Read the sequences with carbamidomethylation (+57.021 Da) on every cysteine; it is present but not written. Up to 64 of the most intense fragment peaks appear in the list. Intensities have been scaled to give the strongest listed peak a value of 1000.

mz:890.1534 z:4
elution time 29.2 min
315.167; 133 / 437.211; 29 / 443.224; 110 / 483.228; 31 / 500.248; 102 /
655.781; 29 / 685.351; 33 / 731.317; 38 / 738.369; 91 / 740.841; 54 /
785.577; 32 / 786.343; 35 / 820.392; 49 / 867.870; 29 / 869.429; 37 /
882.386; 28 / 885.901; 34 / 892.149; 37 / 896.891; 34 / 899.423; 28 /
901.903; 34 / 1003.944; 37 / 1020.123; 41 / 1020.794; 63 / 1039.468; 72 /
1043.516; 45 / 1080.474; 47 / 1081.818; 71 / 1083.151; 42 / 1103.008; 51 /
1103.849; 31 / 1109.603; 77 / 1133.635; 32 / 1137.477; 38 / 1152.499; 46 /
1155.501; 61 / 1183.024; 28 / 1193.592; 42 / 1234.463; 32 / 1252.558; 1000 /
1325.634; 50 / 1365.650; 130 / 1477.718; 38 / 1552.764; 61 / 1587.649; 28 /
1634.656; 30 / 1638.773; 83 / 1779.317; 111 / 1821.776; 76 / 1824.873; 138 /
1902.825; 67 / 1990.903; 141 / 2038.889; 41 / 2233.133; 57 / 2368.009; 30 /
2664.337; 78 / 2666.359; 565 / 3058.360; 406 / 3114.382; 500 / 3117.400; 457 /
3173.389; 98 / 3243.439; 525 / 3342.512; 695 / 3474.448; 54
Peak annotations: no assignments
Suggested sequence: unidentified

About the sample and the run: organism=Homo sapiens. The study asks which factors drive structural valve deterioration of bioprosthetic heart valves fixed with ethylene glycol diglycidyl ether (EGDE) instead of glutaraldehyde. Proteomes of EGDE-treated bioprosthetic valves explanted because of structural valve deterioration were compared with native aortic valves excised for calcific aortic valve disease. Leaflet tissue homogenised in T-PER with protease inhibitors, acetone precipitation, urea, DTT/iodoacetamide, trypsin digestion, C18 ZipTip desalting; nanoUHPLC C18 (Bruker Fifteen column), timsTOF Pro DDA-PASEF, positive mode. Peptides were produced with trypsin as the protease.